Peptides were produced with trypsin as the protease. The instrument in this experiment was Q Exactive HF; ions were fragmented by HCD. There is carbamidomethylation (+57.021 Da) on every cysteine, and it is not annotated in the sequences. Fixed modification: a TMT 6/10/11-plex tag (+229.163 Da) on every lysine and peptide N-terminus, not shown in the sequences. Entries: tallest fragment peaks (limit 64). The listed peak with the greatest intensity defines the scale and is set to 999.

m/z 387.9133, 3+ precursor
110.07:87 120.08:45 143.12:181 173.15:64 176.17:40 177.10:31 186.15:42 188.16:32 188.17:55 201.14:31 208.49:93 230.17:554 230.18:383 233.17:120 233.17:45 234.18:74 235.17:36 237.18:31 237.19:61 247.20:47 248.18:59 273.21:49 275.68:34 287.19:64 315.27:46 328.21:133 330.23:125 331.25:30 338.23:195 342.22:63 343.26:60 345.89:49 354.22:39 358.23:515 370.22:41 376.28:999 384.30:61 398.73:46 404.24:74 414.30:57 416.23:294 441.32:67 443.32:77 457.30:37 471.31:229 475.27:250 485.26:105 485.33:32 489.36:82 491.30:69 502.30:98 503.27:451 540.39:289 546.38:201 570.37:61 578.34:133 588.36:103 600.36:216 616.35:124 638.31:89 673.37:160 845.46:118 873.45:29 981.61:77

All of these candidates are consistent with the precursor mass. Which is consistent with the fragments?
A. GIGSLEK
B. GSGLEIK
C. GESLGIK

C
b and y ions with a match: 3 for A, 4 for B and 9 for C.

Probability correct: 99%
Fragment annotation: y1 (376.28), y2 (489.36), y3 (546.38), y4(2+) (330.23), b1 (287.19), b2 (416.23), b3 (503.27), b4 (616.35), b5 (673.37), b3-H2O (485.26), a3 (475.27), a4 (588.36), intact tag (230.17)